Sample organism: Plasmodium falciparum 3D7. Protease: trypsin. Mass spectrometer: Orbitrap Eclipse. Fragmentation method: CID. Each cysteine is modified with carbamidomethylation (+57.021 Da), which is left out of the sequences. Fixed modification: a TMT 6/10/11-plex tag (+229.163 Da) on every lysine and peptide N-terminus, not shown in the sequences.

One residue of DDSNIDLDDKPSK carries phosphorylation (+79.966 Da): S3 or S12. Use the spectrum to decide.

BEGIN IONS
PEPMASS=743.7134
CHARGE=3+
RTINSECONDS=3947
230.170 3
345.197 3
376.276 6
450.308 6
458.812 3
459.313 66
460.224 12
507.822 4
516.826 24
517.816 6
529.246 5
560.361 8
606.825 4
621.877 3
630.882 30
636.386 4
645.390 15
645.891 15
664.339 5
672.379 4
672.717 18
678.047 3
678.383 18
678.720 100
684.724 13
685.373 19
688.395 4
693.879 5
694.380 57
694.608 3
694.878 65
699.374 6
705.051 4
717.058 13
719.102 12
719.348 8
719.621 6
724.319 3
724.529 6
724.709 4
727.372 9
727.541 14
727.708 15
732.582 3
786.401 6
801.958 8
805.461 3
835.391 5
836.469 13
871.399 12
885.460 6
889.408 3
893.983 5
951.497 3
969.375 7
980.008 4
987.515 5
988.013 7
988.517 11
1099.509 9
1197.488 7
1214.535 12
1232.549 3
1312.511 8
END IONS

The modification sits at S3, so the peptide is DDS(ph)NIDLDDKPSK. The modification must be on S3, not on S12, to fit y4^2+ at 459.313, y5^2+ at 516.826 and y7^2+ at 630.882.

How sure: firm, 99%
Matched peaks: [(230.170, "tag ion"), (345.197, "b1"), (376.276, "y1"), (450.308, "y4-18^2+"), (459.313, "y4^2+"), (460.224, "b2"), (507.822, "y5-18^2+"), (516.826, "y5^2+"), (529.246, "b3-98"), (560.361, "y3"), (621.877, "y7-18^2+"), (630.882, "y7^2+"), (685.373, "internal DDKP"), (688.395, "y8^2+"), (786.401, "b10-98^2+"), (801.958, "y10^2+"), (835.391, "b10^2+"), (836.469, "y11-98^2+"), (871.399, "b6-98"), (885.460, "y11^2+"), (893.983, "y12-98^2+"), (969.375, "b6"), (1099.509, "b8-98"), (1197.488, "b8"), (1214.535, "b9-98"), (1312.511, "b9")]